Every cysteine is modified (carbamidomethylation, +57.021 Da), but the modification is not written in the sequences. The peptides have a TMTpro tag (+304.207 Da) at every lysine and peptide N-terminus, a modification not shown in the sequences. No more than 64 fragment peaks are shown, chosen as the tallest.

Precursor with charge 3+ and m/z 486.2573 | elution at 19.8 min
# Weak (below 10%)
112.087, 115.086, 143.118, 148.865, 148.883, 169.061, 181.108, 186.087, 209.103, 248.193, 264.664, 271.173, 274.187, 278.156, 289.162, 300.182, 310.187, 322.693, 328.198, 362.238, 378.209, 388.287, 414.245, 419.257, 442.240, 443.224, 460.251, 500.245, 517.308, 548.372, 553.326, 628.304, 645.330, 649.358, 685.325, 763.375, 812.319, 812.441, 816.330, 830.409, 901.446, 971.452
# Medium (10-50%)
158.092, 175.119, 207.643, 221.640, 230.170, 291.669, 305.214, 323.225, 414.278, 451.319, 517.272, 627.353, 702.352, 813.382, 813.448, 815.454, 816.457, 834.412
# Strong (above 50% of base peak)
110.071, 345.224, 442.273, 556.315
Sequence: HNAQGQGN[Deamidated]GLR - high, 99%
Mods: deamidation on N8
Monoisotopic mass: 1455.7503 Da
Precursor error: -0.2 ppm
Intensity explained: 63%
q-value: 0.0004
Species: Mus musculus
Precursor neutral mass: 1455.750 Da
Order taken from the database: G9-L10
Fragment annotation:
110.071  H immonium
112.087  R-NH3 immonium
158.092  y1-NH3
175.119  y1
186.087  internal NA
221.640  b1++
271.173  y2-NH3
305.214  intact tag
328.198  y3-NH3
345.224  y3
378.209  b4++
414.278  a1
442.240  y4-H2O
442.273  b1
443.224  y4-NH3
460.251  y4
500.245  y5-NH3
517.272  y5
556.315  b2
627.353  b3
628.304  y6-NH3
645.330  y6
685.325  y7-NH3
702.352  y7
813.382  y8-NH3
830.409  y8
901.446  y9

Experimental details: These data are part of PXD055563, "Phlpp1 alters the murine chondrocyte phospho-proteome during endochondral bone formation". Species: Mus musculus. Sample details: material: chondrocytes; extract: total protein (unenriched); fraction: 03. The protease here was trypsin. Run on Orbitrap Fusion Lumos.